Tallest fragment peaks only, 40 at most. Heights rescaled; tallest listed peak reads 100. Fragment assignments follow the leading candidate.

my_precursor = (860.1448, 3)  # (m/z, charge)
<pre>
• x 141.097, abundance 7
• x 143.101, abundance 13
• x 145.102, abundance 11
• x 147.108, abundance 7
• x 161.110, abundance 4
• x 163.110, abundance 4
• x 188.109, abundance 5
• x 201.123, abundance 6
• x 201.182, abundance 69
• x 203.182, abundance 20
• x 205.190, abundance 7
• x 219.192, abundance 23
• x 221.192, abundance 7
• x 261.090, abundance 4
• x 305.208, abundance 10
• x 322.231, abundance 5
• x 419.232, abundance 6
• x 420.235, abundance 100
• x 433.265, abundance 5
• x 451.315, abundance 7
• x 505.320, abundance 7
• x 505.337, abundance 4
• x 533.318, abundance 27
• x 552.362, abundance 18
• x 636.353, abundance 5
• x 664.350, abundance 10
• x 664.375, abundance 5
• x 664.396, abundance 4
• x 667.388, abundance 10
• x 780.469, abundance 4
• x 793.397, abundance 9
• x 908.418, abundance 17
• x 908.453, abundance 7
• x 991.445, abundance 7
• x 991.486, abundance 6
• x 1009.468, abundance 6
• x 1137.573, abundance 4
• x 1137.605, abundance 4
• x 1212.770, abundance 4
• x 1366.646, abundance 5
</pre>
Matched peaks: 420.235: b1, 533.318: b2, 552.362: y2, 908.418: b5, 667.388: y3, 664.350: b3, 305.208: whole tag, 793.397: b4, 451.315: y1, 991.445: b6-H2O, 505.320: a2, 1009.468: b6, 1366.646: b9, 636.353: a3, 1212.770: y5, 664.396: y6^2+, 261.090: int. ME, 780.469: y4
Candidate: [iTRAQ8plex]-DIMEDTIEDK[iTRAQ8plex]LDTK[iTRAQ8plex] (very strong)
Error: +5.8 ppm; Protein match: Syntaxin-binding protein 1 (Stxbp1, P61765); Residues: 484-497; Measured neutral mass: 2577.413 Da

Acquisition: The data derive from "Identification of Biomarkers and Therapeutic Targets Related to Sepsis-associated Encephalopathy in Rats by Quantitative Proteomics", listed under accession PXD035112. Source organism: Rattus norvegicus. Experimental condition: strain: Sprague-Dawley; material: whole brain tissue; time: 24 h after surgery; mixed groups: cecal ligation and puncture sepsis and sham surgery. Enzyme used for proteolysis: trypsin. Measurements were performed with TripleTOF 5600 as the instrument.